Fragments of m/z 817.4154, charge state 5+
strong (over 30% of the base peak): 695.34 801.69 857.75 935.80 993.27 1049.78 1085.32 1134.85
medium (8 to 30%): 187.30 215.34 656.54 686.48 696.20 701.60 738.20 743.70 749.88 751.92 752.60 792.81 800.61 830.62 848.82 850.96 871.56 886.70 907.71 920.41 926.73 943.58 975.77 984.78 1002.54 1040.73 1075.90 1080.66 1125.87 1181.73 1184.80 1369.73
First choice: ITPGSKSAQSQMSQGDLVVAIDGVNTEGMTHLEAQNKIK, 90%
Modified residues: none
Formula: C171H288N50O61S2
Monoisotopic mass: 4082.0412 Da
Intensity explained: 60%
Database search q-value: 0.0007
From protein: LIM domain-binding protein 3 isoform X1 (LDB3, A0A6J0ULN4)
Observed mass: 4082.041 Da
Order taken from the database: I1-T2, P3-V18, V19-A20, I21-D22, G23-V24, G28-M29, A34-K39
Peak labels: y6 701.60 | y7 830.62 | y8 943.58 | y9 1080.66 | y10 1181.73 | y12 1369.73 | y13 2+ 749.88 | y14 2+ 800.61 | y15 2+ 857.75 | y17 2+ 935.80 | y19 2+ 1049.78 | y21 2+ 1134.85 | b2 215.34 | y19-H2O 2+ 1040.73 | b20-H2O 2+ 984.78 | a2 187.30 | y18 2+ or b20 2+ 993.27 | y20 2+ or b32 3+ 1085.32

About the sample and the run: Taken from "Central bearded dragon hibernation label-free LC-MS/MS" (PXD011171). Organism of origin: Pogona vitticeps. The digestion used trypsin. Acquisition instrument: Orbitrap Fusion Lumos. MS2 resolution: low (0.5 m/z tolerance).